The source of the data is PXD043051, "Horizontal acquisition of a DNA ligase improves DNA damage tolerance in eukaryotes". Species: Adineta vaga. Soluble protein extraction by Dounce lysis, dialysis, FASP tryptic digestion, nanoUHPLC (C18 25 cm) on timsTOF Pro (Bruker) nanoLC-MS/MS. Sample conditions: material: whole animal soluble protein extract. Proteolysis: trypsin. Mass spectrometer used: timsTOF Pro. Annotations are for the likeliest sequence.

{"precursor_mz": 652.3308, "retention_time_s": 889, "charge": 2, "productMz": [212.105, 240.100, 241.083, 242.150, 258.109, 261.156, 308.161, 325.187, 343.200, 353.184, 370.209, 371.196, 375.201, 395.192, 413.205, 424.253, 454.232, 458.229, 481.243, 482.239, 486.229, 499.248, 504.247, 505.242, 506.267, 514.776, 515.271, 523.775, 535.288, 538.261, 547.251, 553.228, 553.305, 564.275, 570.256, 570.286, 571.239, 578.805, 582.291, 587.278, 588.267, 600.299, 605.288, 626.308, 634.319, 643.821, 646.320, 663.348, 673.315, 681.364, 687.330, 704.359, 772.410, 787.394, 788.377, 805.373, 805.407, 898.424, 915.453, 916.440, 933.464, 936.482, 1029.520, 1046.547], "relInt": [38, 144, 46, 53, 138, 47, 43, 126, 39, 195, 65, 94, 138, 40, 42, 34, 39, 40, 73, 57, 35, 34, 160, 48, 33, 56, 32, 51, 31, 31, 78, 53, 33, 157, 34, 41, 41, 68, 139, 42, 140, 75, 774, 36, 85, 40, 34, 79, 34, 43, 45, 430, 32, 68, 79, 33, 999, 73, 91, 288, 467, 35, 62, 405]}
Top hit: unassigned
Precursor neutral mass: 1302.647 Da